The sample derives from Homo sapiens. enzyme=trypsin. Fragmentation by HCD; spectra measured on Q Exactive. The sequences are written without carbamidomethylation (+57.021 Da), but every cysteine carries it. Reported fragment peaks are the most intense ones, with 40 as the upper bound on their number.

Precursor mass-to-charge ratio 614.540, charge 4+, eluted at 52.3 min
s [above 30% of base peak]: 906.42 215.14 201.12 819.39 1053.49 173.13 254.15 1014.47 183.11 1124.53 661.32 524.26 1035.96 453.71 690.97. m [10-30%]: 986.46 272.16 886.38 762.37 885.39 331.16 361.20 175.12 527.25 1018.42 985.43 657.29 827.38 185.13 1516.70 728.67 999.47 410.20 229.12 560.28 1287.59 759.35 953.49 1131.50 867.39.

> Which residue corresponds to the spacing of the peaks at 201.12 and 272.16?
Gap 71.04: alanine (A), residue mass 71.04.

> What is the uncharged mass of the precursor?
2454.131 Da [(m/z − 1.00728) × 4].

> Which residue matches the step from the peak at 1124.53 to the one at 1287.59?
The separation is 163.06, consistent with tyrosine (Y) at residue mass 163.06.

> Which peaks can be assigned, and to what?
175.12 -> y1, 361.20 -> y2, 524.26 -> y3, 661.32 -> y4, 331.16 -> y4 2+, 762.37 -> y5, 819.39 -> y6, 410.20 -> y6 2+, 906.42 -> y7, 453.71 -> y7 2+, 1053.49 -> y8, 527.25 -> y8 2+, 1124.53 -> y9, 1287.59 -> y10, 1516.70 -> y13, 827.38 -> y14 2+, 985.43 -> y17 2+, 657.29 -> y17 3+, 1035.96 -> y18 2+, 690.97 -> y18 3+, 728.67 -> y19 3+, 201.12 -> b2, 272.16 -> b3, 183.11 -> b2-H2O, 254.15 -> b3-H2O, 173.13 -> a2, 185.13 -> internal AL, 215.14 -> internal LT

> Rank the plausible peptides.
#1 LSALTSDNHGATYAFSGTHYWR - firm

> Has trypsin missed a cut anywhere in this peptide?
It has none.

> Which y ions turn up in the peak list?
y1, y2, y3, y4, y5, y6, y7, y8, y9, y10, y13, y14, y17, y18 and y19.

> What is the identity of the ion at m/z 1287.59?
The ion y10 accounts for m/z 1287.59: the last 10 residues (YAFSGTHYWR), charge 1+.

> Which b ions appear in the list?
b2 and b3.